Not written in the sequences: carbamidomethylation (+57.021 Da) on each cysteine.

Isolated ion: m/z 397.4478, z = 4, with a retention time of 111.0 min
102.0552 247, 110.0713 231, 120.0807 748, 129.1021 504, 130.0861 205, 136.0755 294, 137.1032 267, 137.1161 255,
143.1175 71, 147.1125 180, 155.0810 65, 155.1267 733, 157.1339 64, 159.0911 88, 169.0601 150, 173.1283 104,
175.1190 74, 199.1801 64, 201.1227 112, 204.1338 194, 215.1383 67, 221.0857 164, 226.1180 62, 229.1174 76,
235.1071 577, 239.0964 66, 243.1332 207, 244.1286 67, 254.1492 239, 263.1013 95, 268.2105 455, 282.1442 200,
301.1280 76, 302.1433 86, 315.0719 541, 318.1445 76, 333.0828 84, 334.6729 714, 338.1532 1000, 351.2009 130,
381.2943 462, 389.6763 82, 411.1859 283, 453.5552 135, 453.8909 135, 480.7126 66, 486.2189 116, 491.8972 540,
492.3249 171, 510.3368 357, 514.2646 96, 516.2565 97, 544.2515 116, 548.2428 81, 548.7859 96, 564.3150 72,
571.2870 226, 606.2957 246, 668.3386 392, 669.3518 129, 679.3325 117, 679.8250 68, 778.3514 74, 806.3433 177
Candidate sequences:
1. IN[Deamidated]FDKYHPGYFGK: very high
Modified residues: deamidation on N2; Chemical formula: C77H103N17O20; Calculated mass: 1585.7565 Da; Share of listed intensity explained: 39%; Measured neutral mass: 1585.762 Da
Annotation: imm(H) at 110.0713; imm(F) at 120.0807; y1-H2O at 129.1021; y1-NH3 at 130.0861; imm(Y) at 136.0755; y1 at 147.1125; a2 at 201.1227; y2 at 204.1338; b2 at 229.1174; internal-PGY at 318.1445; y6^2+ at 334.6729; y3 at 351.2009; y11^3+ at 453.5552; y11^3+ iso1 at 453.8909; y12^3+ at 491.8972; y4 at 514.2646; internal-DKYH at 544.2515; y9^2+ at 548.7859; y5 at 571.2870; y10^2+ at 606.2957; y6 at 668.3386; y11^2+ at 679.8250

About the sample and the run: Origin (species): Homo sapiens. Experimental condition: material: prostate tissue (FFPE radical prostatectomy); extract: whole cell protein extract, SAX fractionated; method: Super-SILAC spike-in reference, Q Exactive. Digestion of the proteins employed trypsin. The fragments were produced by HCD.